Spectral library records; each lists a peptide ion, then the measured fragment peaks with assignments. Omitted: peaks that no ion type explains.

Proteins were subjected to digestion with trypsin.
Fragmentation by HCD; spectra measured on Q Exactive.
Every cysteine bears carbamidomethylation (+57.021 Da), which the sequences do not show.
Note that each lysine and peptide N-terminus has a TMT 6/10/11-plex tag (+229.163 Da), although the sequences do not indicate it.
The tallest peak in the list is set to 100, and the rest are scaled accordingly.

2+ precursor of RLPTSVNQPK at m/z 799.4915
112.087 2 R-NH3 immonium
230.170 100 tag ion
376.275 36 y1
386.271 38 b1
471.361 8 a2
473.328 81 y2
482.327 14 b2-NH3
499.354 9 b2
563.329 7 b8(2+)
583.374 2 y3-H2O
584.361 5 y3-NH3
601.387 6 y3
680.429 2 b4-NH3
715.431 8 y4
767.458 2 b5-NH3
784.487 4 b5
790.979 90 prec-NH3(2+)
814.494 3 y5
855.563 4 a6
866.526 4 b6-NH3
883.552 4 b6
901.528 2 y6
969.606 2 a7
980.571 4 b7-NH3
997.600 10 b7
1097.661 15 a8
1099.631 19 y8
1108.627 5 b8-NH3
1125.657 14 b8
1212.716 12 y9
1222.710 2 b9
Confidence: near certain

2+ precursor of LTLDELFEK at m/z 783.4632
102.055 4 E immonium
120.081 27 F immonium
230.170 100 tag ion
315.259 13 a1
343.254 26 b1
358.160 2 internal LDE
376.275 42 y1
444.302 16 b2
505.317 10 y2
529.391 2 a3
557.387 5 b3
652.386 10 y3
672.413 23 b4
765.468 7 y4
773.459 3 a5
774.458 7 prec-H2O(2+)
801.455 13 b5
894.512 11 y5
914.540 8 b6
1009.542 6 y6
1061.610 5 b7
1122.620 4 y7
1190.653 6 b8
1223.671 9 y8
Confidence: near certain

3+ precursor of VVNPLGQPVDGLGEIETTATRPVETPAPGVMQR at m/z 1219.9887
101.071 4 Q immonium
112.087 6 R-NH3 immonium
155.081 7 internal PG
158.093 5 y1-NH3
169.133 9 internal PV-CO
175.119 32 y1
183.149 9 internal PL-CO
197.129 5 internal PV
211.144 5 internal PL
214.119 4 internal VN
230.170 96 tag ion
254.150 7 internal PGV
268.166 6 internal PLG
286.151 6 y2-NH3
301.243 52 a1
303.178 4 y2
312.155 7 internal PVD
329.238 99 b1
369.178 3 internal PVDG
396.224 12 internal PLGQ
400.311 13 a2
417.191 5 y3-NH3
428.307 70 b2
513.249 4 internal PGVMQ
514.355 10 a3
542.350 100 b3
639.404 13 b4
670.335 11 y6-NH3
687.361 13 y6
724.491 8 a5
752.486 21 b5
809.508 19 b6
838.427 5 y8-NH3
855.451 18 y8
906.474 11 y17(2+)
909.571 9 a7
937.566 44 b7
956.495 18 y9
1027.538 6 y19(2+)
1028.035 10 y19(2+) iso1
1120.572 5 y21(2+)
1133.685 4 b9
1205.624 77 y23(2+)
1214.311 10 prec-NH3(3+)
1214.647 26 prec-NH3(3+) iso1
1248.716 16 b10
1263.137 4 y24(2+)
1263.639 8 y24(2+) iso1
1281.662 17 y12
1351.736 5 b24(2+)
1352.688 5 y26-NH3(2+)
1361.194 32 y26(2+)
1416.711 4 y27-NH3(2+)
1453.738 12 y28(2+)
1521.778 4 y14-NH3
1558.806 17 y30(2+)
1559.303 38 y30(2+) iso1
1607.314 4 y31-NH3(2+)
1615.840 9 y31(2+)
1665.370 7 y32(2+)
1665.865 19 y32(2+) iso1
Confidence: near certain